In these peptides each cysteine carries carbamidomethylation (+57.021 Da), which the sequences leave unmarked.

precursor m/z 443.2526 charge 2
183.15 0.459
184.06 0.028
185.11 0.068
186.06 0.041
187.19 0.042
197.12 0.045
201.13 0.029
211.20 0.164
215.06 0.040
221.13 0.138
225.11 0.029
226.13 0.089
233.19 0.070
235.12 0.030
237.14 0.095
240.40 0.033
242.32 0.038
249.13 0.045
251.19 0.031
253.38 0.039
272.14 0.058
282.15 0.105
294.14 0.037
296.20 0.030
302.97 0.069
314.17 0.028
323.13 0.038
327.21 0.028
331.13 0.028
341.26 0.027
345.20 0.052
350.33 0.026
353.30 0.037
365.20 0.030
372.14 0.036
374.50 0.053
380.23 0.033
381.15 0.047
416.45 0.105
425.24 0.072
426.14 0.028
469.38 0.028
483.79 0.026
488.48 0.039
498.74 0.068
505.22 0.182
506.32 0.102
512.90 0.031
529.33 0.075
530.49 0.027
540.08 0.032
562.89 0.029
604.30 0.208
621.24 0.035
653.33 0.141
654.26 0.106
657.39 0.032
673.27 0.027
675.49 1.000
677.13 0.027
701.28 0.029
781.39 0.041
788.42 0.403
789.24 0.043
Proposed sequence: PLAVCLGR
Conf.: 99%
Modified residues: only the fixed ones; Formula: C38H68N12O10S; Theoretical neutral mass: 884.4902 Da; Mass error: +0.5 ppm; Matched intensity: 52%; Protein match: Threonylcarbamoyl-AMP synthase (Yrdc, Q3U5F4); Position in protein: 118-125; Taxon: Mus musculus; Neutral mass: 884.491 Da
What each peak is:
183.15 0.459 <a2>
184.06 0.028 <none>
185.11 0.068 <none>
186.06 0.041 <none>
187.19 0.042 <none>
197.12 0.045 <none>
201.13 0.029 <none>
211.20 0.164 <b2>
215.06 0.040 <y2-17>
221.13 0.138 <none>
225.11 0.029 <none>
226.13 0.089 <none>
233.19 0.070 <none>
235.12 0.030 <none>
237.14 0.095 <none>
240.40 0.033 <none>
242.32 0.038 <none>
249.13 0.045 <none>
251.19 0.031 <none>
253.38 0.039 <none>
272.14 0.058 <none>
282.15 0.105 <b3>
294.14 0.037 <none>
296.20 0.030 <none>
302.97 0.069 <none>
314.17 0.028 <none>
323.13 0.038 <none>
327.21 0.028 <y3-18>
331.13 0.028 <none>
341.26 0.027 <none>
345.20 0.052 <y3>
350.33 0.026 <none>
353.30 0.037 <none>
365.20 0.030 <none>
372.14 0.036 <none>
374.50 0.053 <none>
380.23 0.033 <none>
381.15 0.047 <b4>
416.45 0.105 <none>
425.24 0.072 <none>
426.14 0.028 <none>
469.38 0.028 <none>
483.79 0.026 <none>
488.48 0.039 <none>
498.74 0.068 <none>
505.22 0.182 <y4>
506.32 0.102 <none>
512.90 0.031 <none>
529.33 0.075 <none>
530.49 0.027 <none>
540.08 0.032 <none>
562.89 0.029 <none>
604.30 0.208 <y5>
621.24 0.035 <none>
653.33 0.141 <none>
654.26 0.106 <none>
657.39 0.032 <none>
673.27 0.027 <none>
675.49 1.000 <y6>
677.13 0.027 <none>
701.28 0.029 <none>
781.39 0.041 <none>
788.42 0.403 <y7>
789.24 0.043 <y7 iso1>

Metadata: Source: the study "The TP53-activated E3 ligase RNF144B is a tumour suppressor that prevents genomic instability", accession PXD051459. The origin of the sample is Mus musculus. Conditions of this sample: material: oncogene-expressing (E1A, HRas G12V) mouse embryonic fibroblasts; genotype: Rnf144b knockdown (shRNA); medium: DMEM with 10% FBS. The digestion used trypsin. The instrument was Orbitrap Eclipse, and the fragmentation method was HCD. Low-resolution MS/MS; allow 0.5 m/z on fragment masses.